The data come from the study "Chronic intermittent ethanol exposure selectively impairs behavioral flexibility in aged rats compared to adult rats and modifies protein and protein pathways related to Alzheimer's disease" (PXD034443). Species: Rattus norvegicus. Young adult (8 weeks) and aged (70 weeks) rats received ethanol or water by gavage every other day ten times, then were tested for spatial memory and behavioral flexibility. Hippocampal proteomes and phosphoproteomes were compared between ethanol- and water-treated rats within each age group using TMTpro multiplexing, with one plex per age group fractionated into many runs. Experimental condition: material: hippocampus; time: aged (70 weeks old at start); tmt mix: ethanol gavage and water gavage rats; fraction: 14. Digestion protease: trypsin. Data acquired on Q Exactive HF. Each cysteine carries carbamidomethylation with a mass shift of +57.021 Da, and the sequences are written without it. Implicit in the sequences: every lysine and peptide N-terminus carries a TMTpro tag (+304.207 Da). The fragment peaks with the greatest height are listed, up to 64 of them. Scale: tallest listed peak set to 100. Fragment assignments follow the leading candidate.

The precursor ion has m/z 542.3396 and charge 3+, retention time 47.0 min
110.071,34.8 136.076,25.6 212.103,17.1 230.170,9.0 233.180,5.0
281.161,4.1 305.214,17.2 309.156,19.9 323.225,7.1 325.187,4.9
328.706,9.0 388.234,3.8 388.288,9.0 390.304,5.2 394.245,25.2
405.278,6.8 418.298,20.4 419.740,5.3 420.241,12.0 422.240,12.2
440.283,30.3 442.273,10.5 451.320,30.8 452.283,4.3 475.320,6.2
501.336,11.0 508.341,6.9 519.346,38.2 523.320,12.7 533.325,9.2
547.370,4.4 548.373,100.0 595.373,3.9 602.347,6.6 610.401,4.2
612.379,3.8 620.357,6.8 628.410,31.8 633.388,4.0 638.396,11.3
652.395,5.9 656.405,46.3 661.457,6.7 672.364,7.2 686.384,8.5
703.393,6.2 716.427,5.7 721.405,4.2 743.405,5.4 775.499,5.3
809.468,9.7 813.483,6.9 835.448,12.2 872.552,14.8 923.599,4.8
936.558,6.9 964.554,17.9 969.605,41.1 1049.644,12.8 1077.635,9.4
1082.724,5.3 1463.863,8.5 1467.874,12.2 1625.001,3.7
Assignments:
y1: 451.320
y2: 548.373
y3: 661.457
y4: 775.499
y5: 872.552
y6: 969.605
b1: 418.298
b2: 519.346
b3: 656.405
b3++: 328.706
b6: 964.554
b7: 1077.635
b2-H2O: 501.336
b3-H2O: 638.396
a1: 390.304
a3: 628.410
a6: 936.558
a7: 1049.644
precursor: 1625.001
int. PN: 212.103
int. PPN: 309.156
int. PNI: 325.187
int. PPNI: 422.240
Imm-H: 110.071
cleaved tag: 305.214
Match: LTHPPNIPK (0.99)
Share of listed intensity explained: 62%; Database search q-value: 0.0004; Protein match: Gamma-aminobutyric acid receptor subunit alpha-5 (Gabra5, P19969); Position in protein: 383-391